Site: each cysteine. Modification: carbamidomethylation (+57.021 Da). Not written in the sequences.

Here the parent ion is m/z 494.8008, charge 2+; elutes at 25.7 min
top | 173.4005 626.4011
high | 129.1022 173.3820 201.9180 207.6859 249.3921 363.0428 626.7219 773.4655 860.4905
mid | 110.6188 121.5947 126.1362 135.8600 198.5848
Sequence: KSFPLGLAR
Match confidence: good, 90%
Modified residues: none
Theoretical neutral mass: 987.5866 Da
Bonds covered: 3 of 8
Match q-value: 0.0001
Taxon: Ferrimicrobium acidiphilum
Observed mass: 987.587 Da
Fragment ions: 626.4011: y6 | 773.4655: y7 | 860.4905: y8

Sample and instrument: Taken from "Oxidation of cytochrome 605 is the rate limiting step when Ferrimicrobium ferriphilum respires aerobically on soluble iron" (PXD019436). Species sampled: Ferrimicrobium acidiphilum DSM 19497. Experimental condition: run type: fraction series; strain: DSM 19497; material: cells; fraction: basic reverse phase fraction 12. Proteolysis: trypsin. MS2 spectra: HCD, acquired on Orbitrap Fusion.